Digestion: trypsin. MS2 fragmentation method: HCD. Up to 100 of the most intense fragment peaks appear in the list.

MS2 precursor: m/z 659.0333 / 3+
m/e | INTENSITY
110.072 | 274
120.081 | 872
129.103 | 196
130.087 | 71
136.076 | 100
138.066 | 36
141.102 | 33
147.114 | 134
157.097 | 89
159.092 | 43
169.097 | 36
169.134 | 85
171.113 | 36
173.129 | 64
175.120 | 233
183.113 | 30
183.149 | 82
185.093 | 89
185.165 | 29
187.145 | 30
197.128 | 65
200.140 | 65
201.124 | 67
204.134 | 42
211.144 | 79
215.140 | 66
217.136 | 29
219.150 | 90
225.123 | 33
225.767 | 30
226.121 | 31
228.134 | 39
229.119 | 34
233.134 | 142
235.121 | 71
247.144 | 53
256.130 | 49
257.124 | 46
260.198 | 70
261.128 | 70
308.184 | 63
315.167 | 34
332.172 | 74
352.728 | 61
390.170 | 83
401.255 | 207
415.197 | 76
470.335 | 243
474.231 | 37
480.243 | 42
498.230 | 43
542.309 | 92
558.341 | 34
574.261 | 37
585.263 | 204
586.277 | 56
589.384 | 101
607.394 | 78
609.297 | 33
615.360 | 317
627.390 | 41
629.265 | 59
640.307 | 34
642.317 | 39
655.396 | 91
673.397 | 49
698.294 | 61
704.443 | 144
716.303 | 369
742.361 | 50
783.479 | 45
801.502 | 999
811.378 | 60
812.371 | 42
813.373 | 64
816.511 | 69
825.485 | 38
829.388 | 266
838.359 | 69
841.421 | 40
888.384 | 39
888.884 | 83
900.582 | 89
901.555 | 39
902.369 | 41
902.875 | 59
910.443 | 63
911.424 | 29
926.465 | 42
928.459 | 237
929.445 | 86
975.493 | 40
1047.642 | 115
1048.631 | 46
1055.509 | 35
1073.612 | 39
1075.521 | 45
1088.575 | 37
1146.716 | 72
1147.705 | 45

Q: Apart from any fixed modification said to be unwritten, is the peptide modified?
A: Nope.

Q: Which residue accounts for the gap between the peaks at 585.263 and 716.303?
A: Spacing 131.040 -> methionine (M), residue mass 131.040.

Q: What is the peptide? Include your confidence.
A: SPASGGQMLVFVPPHPLIK (secure)

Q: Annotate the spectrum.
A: y1 at 147.114, y2 at 260.198, y3^2+ at 187.145, y4 at 470.335, y5 at 607.394, y6 at 704.443, y6^2+ at 352.728, y7 at 801.502, y7^2+ at 401.255, y9 at 1047.642, y10 at 1146.716, b2 at 185.093, b3 at 256.130, b7 at 585.263, b8 at 716.303, b9 at 829.388, b10 at 928.459, b11 at 1075.521, y1-H2O at 129.103, y1-NH3 at 130.087, b8-H2O at 698.294, b9-H2O at 811.378, b9-NH3 at 812.371, b10-H2O at 910.443, b10-NH3 at 911.424, a2 at 157.097, a3 at 228.134, int(PA-CO) at 141.102, int(PA) at 169.097, int(VP-CO) at 169.134, int(PL-CO) at 183.149, int(VP) at 197.128, int(PL) at 211.144, int(VF-CO) at 219.150, int(PH) at 235.121, int(VF) at 247.144, int(PPH) at 332.172, int(PASGGQ) at 498.230, int(PPHPL) at 542.309, int(PHPLI) at 558.341, int(PPHPLI) at 655.396, H immonium at 110.072, F immonium at 120.081